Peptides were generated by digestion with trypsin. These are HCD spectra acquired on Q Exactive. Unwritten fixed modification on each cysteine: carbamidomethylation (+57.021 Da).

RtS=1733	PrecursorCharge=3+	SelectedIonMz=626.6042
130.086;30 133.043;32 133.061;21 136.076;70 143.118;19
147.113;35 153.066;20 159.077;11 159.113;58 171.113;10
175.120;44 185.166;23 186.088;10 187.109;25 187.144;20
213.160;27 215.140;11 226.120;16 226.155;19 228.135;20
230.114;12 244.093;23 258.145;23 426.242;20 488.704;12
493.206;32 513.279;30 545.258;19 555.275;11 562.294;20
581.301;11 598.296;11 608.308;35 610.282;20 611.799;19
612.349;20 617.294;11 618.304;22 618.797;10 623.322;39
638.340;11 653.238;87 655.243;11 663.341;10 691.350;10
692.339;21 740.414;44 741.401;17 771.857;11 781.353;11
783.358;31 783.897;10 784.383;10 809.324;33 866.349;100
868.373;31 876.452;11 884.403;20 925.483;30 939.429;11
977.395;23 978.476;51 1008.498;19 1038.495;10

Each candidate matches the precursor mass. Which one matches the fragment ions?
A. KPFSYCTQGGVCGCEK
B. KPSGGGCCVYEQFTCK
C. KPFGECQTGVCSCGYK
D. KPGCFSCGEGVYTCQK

A, peptide KPFSYCTQGGVCGCEK.

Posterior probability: 99%
Marked peaks:
y1-NH3+ 130.086
imm. C(cam) 133.043
imm. Y 136.076
y1+ 147.113
b2+ 226.155
y2-H2O+ 258.145
y9-H2O++ 488.704
y4+ 493.206
b5+ 623.322
y5+ 653.238
b6+ 783.358
y7+ 809.324
y8+ 866.349
b7+ 884.403
y9-NH3+ 977.395